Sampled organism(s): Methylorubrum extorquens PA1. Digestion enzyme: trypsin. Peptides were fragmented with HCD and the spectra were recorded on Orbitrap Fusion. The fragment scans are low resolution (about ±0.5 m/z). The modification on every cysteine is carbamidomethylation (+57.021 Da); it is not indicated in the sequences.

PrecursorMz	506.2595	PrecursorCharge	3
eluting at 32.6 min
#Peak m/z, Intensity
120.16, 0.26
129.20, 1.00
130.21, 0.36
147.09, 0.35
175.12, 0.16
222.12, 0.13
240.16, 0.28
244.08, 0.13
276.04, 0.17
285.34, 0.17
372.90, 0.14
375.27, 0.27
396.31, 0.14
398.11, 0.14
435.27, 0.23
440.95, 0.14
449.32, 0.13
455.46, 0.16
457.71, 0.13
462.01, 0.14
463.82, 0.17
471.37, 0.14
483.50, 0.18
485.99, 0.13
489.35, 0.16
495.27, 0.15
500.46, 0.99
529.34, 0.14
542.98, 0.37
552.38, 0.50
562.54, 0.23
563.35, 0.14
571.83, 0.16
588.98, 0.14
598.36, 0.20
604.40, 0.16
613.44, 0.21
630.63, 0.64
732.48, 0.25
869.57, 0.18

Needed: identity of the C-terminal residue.
Lysine, symbol K.

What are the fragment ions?
147.09 -> y1+, 276.04 -> y2+, 375.27 -> y3+, 732.48 -> y6+, 869.57 -> y7+, 435.27 -> y7++, 552.38 -> y9++, 630.63 -> y11++, 571.83 -> b10++, 129.20 -> y1-H2O+, 240.16 -> b2-H2O+, 396.31 -> b4-H2O+, 457.71 -> b8++ or b12+++, 500.46 -> prec-H2O+++, 120.16 -> imm F

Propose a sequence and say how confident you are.
EKGVSFHEIDVEK (confidence 99%)